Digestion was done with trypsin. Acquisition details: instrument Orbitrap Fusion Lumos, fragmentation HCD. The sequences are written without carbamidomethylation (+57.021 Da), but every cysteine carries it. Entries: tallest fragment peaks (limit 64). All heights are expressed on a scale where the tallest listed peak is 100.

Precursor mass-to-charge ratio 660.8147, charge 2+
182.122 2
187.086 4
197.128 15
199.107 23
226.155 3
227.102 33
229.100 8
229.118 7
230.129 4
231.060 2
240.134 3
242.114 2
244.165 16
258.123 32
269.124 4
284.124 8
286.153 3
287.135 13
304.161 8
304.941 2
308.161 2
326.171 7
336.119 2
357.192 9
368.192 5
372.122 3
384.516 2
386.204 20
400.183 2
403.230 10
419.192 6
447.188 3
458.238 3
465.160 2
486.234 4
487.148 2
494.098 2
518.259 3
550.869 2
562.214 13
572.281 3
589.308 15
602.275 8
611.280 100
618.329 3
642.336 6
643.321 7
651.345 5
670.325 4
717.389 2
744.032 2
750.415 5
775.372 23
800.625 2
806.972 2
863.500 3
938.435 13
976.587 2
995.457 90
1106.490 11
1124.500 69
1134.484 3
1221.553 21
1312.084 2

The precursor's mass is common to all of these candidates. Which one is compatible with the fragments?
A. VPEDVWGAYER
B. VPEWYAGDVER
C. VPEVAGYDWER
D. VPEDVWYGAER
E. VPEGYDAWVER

Candidate E.

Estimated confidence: 0.99
Ion assignments: 197.13 [b2], 199.11 [int PE-CO], 227.10 [int PE], 229.12 [int VE], 230.13 [int AW-CO], 258.12 [int AW], 284.12 [int PEG], 286.15 [y2-H2O], 287.14 [y2-NH3], 304.16 [y2], 308.16 [b3-H2O], 326.17 [b3], 336.12 [int GYD], 357.19 [int AWV], 386.20 [y3-NH3], 403.23 [y3], 447.19 [int PEGY], 465.16 [int EGYD], 486.23 [int AWVE], 562.21 [int PEGYD], 572.28 [y4-NH3], 589.31 [y4], 602.28 [y10-H2O++], 611.28 [y10++], 642.34 [y5-H2O], 643.32 [y5-NH3], 775.37 [y6], 938.44 [y7], 995.46 [y8], 1106.49 [y9-H2O], 1124.50 [y9], 1221.55 [y10]